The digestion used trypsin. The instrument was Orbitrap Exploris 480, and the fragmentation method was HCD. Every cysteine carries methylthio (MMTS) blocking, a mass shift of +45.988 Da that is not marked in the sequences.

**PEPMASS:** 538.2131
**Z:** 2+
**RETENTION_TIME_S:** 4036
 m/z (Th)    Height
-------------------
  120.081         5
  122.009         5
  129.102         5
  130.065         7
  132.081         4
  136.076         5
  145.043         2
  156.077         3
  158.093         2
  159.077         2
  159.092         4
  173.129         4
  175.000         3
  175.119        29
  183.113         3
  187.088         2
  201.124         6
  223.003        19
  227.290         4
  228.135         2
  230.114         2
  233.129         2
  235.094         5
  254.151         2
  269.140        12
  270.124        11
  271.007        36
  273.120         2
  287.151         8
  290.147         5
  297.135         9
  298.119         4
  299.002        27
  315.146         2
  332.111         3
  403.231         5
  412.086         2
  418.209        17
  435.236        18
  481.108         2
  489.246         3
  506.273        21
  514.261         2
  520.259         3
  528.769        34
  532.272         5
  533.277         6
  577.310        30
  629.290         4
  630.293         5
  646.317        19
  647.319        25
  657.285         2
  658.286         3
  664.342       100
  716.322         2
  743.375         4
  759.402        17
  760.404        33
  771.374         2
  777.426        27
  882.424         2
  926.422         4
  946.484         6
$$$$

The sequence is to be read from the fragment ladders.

Given a precursor m/z of 538.2131 and a charge of 2+, the neutral mass equals 1074.412 Da.

y series (read from the C-terminus; start 19.018, water plus a proton):
y1 175.119: +156.101 = R
y3 435.236: +260.117 = a gap that could be L/I + M(+15.99), or P + Y
y4 506.273: +71.037 = A
y5 577.310: +71.037 = A
y6 664.342: +87.032 = S
y7 777.426: +113.084 = L/I
y8 926.422: +148.996 = C(+45.99)
Between the last y ion and the whole peptide (MH+): 149.00 = C(+45.99)

b series, read from the N-terminus, beginning at a proton (1.007):
b2 299.002: +297.995 = a mass that would fit C(+45.99) + C(+45.99)
b3 412.086: +113.084 = L/I

From these steps alone: CCLSAA[gap 260.117]R. I and L are not distinguished.

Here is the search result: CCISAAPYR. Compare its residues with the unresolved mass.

260.117: PY, 260.116 by calculation
Calculated mass 1074.412 Da; observed 1074.412 Da.

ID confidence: 99%
Interpreted peaks:
* 122.01 = a1
* 136.08 = imm(Y)
* 158.09 = y1-17
* 159.08 = internal SA
* 173.13 = internal IS-28
* 175.12 = y1
* 183.11 = internal IS-18
* 201.12 = internal IS
* 230.11 = internal SAA
* 271.01 = a2
* 299.00 = b2
* 412.09 = b3
* 418.21 = y3-17
* 435.24 = y3
* 481.11 = b4-18
* 489.25 = y4-17
* 506.27 = y4
* 577.31 = y5
* 647.32 = y6-17
* 664.34 = y6
* 760.40 = y7-17
* 777.43 = y7
* 926.42 = y8